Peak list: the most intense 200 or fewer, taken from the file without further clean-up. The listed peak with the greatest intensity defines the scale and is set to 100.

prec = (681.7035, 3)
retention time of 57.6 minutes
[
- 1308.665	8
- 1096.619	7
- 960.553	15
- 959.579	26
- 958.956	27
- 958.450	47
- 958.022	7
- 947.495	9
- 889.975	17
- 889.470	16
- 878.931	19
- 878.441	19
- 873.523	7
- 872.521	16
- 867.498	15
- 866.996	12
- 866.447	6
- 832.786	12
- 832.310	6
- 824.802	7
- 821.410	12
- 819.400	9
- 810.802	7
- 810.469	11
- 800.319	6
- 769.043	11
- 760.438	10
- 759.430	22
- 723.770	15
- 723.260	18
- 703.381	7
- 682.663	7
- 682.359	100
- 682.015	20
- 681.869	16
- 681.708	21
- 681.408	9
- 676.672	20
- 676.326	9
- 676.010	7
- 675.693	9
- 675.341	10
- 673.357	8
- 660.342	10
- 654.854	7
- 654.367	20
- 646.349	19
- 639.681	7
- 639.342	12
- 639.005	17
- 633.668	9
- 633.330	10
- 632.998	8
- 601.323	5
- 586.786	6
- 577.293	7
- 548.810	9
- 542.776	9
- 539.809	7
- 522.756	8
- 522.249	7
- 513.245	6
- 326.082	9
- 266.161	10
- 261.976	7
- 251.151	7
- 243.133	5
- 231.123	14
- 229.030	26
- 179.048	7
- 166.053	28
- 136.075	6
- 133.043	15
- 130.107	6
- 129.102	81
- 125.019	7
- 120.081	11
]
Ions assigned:
ion	m/z
y5	646.349
y6	759.430
y7	872.521
y9	1096.619
y9++	548.810
y11	1308.665
y11++	654.854
y15++	889.470
y16++	958.022
y16+++	639.005
b2	266.161
b8	947.495
b9++	542.776
y9-H2O++	539.809
b10-H2O++	577.293
prec-H2O+++	675.693
prec+++	681.708
y16+++ isotope	639.342
y16+++ 2nd isotope	639.681
y6 isotope	760.438
y7 isotope	873.523
y15++ isotope	889.975
Candidate: KHLEINPDHSIIETLRQ (confident)
Modified residues: none | Formula: C89H147N27O28 | Explained intensity: 23% | Bonds covered: 8 of 16 | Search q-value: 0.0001 | Source protein: Heat shock protein HSP 90-alpha (HSP90AA1, P07900) | Position in protein: 632-648 | Observed mass: 2042.089 Da | Residues the ladder does not order: L3-N6, P7-D8, E13-Q17

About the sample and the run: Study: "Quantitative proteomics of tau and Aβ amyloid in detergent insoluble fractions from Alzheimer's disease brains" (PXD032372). Species of origin: Homo sapiens. Recorded for this sample: material: frontal cortex; clinical group: Alzheimer's disease. Proteins were cut into peptides with Lys-N. Spectra from Orbitrap Eclipse, fragmentation method HCD.